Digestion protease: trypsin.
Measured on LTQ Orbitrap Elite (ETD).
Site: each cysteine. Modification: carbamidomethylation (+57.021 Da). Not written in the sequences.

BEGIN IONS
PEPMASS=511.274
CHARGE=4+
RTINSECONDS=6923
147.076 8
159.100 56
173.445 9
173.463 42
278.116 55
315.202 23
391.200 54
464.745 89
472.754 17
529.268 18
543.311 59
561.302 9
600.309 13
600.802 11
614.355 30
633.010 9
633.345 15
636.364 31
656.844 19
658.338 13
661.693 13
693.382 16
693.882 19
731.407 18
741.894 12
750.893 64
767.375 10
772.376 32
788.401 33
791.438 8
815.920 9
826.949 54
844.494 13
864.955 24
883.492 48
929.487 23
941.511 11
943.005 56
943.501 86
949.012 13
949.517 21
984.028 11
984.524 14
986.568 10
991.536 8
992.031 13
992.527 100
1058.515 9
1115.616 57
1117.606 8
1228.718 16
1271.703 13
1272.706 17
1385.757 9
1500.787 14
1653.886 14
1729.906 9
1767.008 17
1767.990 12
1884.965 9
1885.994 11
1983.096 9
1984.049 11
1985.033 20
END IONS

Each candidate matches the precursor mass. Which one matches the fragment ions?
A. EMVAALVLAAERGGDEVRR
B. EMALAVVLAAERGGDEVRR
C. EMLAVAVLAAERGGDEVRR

EMLAVAVLAAERGGDEVRR, listed as C.

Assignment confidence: 0.99
What each peak is: y7 = 788.401; z1 = 159.100; z2 = 315.202; z4 = 543.311; z5 = 658.338; z7 = 772.376; z8++ = 464.745; z9++ = 529.268; z11++ = 600.309; z12++ = 656.844; z14++ = 741.894; z15++ = 791.438; z16++ = 826.949; z17++ = 883.492; z18++ = 949.012; z18+++ = 633.010; c1 = 147.076; c2 = 278.116; c3 = 391.200; c5 = 561.302; c7 = 731.407; c8 = 844.494; c10 = 986.568; c11 = 1115.616; c12 = 1271.703; c12++ = 636.364; c14 = 1385.757; c14++ = 693.382; c15 = 1500.787; c15++ = 750.893; c17++ = 864.955; c18++ = 943.005; z8+H = 929.487; z18+++ isotope = 633.345; c14++ isotope = 693.882; c18++ isotope = 943.501; z18++ isotope = 949.517; c12 isotope = 1272.706